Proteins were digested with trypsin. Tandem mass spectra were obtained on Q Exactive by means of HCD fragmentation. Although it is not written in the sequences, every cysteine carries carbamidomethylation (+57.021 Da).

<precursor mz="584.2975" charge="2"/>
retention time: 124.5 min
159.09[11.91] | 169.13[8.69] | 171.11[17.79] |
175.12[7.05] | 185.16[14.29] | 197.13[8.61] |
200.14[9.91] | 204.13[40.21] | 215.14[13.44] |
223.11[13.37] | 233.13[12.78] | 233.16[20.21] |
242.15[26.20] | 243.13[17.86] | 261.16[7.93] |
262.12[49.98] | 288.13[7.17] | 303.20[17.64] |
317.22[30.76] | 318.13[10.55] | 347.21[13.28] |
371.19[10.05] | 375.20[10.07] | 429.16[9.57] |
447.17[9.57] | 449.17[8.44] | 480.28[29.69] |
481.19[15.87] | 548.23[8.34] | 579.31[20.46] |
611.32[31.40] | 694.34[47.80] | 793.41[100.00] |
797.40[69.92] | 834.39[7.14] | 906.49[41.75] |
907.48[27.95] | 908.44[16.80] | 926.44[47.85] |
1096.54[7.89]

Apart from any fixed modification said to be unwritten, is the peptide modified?
Nope.

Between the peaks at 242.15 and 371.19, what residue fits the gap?
Gap: 129.04 | Match: glutamate (E) | Residue mass: 129.04

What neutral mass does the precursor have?
1166.580 Da, found by subtracting 1.00728 from the m/z and multiplying the difference by 2.

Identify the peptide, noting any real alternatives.
AGLEWMYIGK (0.99)

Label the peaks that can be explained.
159.09 (W immonium) | 204.13 (y2) | 242.15 (b3) | 317.22 (y3) | 371.19 (b4) | 429.16 (EWM-H2O internal) | 447.17 (EWM internal) | 480.28 (y4) | 481.19 (WMY internal) | 611.32 (y5) | 797.40 (y6) | 908.44 (y7-H2O) | 926.44 (y7) | 1096.54 (y9)
Likely interfering peptide: GGFIVDFEGVK (2+, m/z 584.31): 262.12 (b3) | 303.20 (y3) | 375.20 (b4) | 579.31 (y5) | 694.34 (y6) | 793.41 (y7)